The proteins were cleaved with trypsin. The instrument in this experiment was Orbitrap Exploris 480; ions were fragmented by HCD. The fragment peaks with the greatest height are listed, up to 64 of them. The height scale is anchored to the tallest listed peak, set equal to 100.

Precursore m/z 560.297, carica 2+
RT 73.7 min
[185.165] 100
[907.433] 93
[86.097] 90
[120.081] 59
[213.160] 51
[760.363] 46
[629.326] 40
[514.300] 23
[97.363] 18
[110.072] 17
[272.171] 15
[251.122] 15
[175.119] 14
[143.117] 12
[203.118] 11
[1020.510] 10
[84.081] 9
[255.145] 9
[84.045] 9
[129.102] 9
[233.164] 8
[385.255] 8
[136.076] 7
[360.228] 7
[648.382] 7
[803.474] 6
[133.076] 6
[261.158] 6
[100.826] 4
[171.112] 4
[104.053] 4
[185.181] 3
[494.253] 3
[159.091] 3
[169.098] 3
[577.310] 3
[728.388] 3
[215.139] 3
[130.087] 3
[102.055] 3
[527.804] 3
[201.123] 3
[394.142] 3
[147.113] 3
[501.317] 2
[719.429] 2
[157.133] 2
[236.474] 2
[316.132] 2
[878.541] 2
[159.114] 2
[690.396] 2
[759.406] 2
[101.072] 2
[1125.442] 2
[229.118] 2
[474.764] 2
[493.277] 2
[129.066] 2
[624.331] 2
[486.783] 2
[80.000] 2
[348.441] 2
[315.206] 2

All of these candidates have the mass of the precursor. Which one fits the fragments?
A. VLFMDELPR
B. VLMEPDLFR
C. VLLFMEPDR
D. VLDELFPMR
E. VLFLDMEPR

The answer is A.

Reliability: 99%
Peak annotations: Imm-E-H2O (84.045), Imm-L/I (86.097), Imm-E (102.055), Imm-M (104.053), Imm-F (120.081), y1 (175.119), a2 (185.165), b2 (213.160), int LF-CO (233.164), y2-NH3 (255.145), int LF (261.158), y2 (272.171), b3 (360.228), y3 (385.255), int FMD (394.142), y4 (514.300), y5 (629.326), y6 (760.363), y7 (907.433), y8 (1020.510)